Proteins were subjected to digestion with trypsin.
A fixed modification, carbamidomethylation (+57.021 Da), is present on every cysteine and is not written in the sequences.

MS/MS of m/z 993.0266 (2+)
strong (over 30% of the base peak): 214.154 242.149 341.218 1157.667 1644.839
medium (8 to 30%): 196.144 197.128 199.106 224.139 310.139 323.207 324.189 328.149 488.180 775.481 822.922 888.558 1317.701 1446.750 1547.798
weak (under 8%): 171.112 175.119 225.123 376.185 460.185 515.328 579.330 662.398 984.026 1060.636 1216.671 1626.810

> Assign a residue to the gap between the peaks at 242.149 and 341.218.
That is a gap of 99.069, so it matches valine (V) (residue mass 99.068).

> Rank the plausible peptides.
QLVPTECPGDLLFNLLR
Confidence: 99%

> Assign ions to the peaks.
175.119 is y1 | 515.328 is y4 | 662.398 is y5 | 775.481 is y6 | 888.558 is y7 | 1157.667 is y10 | 579.330 is y10++ | 1317.701 is y11 | 1446.750 is y12 | 1547.798 is y13 | 1644.839 is y14 | 822.922 is y14++ | 242.149 is b2 | 341.218 is b3 | 224.139 is b2-H2O | 225.123 is b2-NH3 | 323.207 is b3-H2O | 324.189 is b3-NH3 | 214.154 is a2 | 984.026 is prec-H2O++ | 171.112 is int. PT-CO | 197.128 is int. VP | 199.106 is int. PT | 310.139 is int. PTE-H2O | 328.149 is int. PTE | 488.180 is int. PTEC

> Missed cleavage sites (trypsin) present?
It has none.

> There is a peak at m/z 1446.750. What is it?
m/z 1446.750: y12, the last 12 residues (ECPGDLLFNLLR), charge 1+.

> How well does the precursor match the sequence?
From the calculated m/z, 993.0299, an error of -3.3 ppm follows.

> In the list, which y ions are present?
y1, y4, y5, y6, y7, y10, y11, y12, y13 and y14.